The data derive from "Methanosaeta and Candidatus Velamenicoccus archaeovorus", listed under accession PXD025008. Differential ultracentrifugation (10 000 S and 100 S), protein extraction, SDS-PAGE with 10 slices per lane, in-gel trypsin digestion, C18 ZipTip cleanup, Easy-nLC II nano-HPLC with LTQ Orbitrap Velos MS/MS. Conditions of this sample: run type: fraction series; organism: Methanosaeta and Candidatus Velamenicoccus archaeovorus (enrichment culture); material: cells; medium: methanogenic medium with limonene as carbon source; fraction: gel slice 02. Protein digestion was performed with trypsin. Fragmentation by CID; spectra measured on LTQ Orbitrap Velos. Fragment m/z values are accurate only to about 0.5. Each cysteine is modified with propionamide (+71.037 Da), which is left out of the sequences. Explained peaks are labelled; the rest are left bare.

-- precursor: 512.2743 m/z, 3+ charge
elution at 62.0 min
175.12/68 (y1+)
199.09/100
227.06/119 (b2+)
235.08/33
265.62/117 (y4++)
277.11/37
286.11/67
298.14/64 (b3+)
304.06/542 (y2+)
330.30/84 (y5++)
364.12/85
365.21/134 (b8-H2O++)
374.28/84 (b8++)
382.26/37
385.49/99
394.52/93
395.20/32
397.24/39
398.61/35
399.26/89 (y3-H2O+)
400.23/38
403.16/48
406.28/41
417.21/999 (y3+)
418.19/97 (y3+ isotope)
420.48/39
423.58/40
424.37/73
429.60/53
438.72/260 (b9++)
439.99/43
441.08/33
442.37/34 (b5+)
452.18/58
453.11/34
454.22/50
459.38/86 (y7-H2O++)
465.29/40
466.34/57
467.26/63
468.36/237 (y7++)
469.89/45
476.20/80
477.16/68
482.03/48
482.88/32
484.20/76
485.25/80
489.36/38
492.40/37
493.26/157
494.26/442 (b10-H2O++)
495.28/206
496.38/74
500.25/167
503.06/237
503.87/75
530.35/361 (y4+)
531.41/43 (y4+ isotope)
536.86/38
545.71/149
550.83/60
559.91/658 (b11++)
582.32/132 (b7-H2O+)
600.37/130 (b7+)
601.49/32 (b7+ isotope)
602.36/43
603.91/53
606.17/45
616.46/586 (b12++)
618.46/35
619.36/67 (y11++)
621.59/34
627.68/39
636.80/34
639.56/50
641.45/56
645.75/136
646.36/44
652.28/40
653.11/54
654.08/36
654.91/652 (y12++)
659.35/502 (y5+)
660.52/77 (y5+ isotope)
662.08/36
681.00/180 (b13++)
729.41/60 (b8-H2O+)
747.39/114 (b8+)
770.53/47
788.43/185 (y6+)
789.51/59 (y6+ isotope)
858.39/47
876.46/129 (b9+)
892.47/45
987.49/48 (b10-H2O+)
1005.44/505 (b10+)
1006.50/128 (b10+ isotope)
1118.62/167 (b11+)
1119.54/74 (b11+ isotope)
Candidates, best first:
* LIASGASFEEILER (99%)
Mods: none; Chemical formula: C68H111N17O23; Calculated mass: 1533.8039 Da; Mass error: -1.8 ppm; Cleavages seen: 10 of 13; Stretches of unproven order: S4-G5, A6-S7